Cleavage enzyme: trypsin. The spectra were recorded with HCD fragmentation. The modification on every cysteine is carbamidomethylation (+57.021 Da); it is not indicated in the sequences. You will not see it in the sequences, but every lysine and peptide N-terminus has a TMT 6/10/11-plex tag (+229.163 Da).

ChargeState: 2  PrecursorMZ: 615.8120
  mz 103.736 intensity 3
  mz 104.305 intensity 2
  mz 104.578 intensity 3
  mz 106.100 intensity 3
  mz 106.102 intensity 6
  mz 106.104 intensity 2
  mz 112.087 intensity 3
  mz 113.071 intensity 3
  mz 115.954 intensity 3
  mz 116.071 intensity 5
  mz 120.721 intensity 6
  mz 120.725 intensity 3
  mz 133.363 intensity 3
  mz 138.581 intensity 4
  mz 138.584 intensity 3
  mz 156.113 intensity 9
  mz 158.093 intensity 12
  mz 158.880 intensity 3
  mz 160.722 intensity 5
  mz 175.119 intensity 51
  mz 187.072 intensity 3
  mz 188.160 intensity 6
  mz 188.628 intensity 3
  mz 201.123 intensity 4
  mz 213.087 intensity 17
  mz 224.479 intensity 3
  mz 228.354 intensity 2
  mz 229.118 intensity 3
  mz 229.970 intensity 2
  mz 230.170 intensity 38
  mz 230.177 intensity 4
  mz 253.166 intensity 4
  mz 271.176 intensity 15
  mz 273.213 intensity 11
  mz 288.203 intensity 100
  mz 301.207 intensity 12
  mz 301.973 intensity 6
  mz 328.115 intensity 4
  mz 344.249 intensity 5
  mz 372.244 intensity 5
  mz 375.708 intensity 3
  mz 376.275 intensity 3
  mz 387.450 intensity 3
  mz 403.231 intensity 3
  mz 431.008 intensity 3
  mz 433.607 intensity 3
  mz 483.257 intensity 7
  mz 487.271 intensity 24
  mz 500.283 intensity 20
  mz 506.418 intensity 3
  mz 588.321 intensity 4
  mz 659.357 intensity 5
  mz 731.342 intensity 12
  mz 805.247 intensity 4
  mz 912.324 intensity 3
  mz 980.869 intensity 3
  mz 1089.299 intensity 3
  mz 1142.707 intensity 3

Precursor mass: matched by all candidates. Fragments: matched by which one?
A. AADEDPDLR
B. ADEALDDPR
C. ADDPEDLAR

A: AADEDPDLR. How many b and y ions does each candidate match? 8 for A, 2 for B and 2 for C.

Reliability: near certain, 99%
Fragment assignments: [(175.119, "y1"), (288.203, "y2"), (403.231, "y3"), (500.283, "y4"), (301.207, "b1"), (372.244, "b2"), (487.271, "b3"), (731.342, "b5"), (158.093, "y1-NH3"), (271.176, "y2-NH3"), (483.257, "y4-NH3"), (273.213, "a1"), (344.249, "a2"), (187.072, "int AD"), (201.123, "int DL-CO"), (213.087, "int DP"), (229.118, "int DL"), (328.115, "int DPD"), (112.087, "Imm-R-NH3"), (230.170, "cleaved tag")]